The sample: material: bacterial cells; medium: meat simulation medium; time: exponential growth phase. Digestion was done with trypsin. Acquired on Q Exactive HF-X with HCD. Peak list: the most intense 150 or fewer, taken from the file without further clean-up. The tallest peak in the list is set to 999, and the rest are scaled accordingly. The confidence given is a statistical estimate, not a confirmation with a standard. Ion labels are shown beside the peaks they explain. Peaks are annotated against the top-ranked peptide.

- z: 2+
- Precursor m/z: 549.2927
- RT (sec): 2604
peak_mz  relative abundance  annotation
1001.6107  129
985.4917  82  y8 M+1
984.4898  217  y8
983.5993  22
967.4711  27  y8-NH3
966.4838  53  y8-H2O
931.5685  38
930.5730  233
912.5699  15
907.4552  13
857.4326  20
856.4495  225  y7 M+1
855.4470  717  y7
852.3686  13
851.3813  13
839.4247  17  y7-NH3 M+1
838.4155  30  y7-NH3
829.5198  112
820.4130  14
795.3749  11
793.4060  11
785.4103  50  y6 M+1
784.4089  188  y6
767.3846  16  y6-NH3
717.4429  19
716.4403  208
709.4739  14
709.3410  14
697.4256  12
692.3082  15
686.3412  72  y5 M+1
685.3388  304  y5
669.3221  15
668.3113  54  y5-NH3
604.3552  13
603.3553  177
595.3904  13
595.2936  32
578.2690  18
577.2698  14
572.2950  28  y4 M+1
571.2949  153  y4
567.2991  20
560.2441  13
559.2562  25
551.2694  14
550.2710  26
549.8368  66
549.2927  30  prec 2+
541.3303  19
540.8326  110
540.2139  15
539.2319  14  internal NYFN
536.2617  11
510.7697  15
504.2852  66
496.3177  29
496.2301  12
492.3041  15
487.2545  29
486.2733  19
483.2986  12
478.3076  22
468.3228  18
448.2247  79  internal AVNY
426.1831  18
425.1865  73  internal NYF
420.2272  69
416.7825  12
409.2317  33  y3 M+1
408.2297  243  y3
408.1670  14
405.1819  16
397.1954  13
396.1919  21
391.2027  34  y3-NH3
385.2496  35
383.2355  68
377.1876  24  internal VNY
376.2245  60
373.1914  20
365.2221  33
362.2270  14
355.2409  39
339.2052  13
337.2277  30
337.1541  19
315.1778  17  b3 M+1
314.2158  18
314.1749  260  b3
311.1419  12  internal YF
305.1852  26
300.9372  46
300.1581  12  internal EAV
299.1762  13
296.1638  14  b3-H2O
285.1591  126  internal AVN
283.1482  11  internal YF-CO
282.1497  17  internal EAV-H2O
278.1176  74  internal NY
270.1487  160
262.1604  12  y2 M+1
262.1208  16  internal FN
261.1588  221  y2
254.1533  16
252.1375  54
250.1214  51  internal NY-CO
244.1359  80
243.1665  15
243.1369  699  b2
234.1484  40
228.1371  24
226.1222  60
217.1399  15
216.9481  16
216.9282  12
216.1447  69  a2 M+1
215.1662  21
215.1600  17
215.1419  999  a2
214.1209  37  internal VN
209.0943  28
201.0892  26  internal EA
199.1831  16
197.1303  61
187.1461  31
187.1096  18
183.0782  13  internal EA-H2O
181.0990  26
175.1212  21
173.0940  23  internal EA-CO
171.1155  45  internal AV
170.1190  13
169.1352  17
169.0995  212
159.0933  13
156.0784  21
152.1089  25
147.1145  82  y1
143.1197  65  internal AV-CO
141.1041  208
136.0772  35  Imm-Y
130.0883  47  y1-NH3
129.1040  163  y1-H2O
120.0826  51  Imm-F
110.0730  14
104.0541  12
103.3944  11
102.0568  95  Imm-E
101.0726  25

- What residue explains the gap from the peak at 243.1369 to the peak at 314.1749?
  Spacing 71.0380 -> alanine (A), residue mass 71.0371.

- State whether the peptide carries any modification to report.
  Nope.

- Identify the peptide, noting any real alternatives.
  LEAVNYFNK
ID confidence: 0.99

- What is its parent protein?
  Aminotransferase (KII88_00870, A0AB35FWW1, Leuconostoc gelidum), residues 75 to 83 (shared; other genes: 1).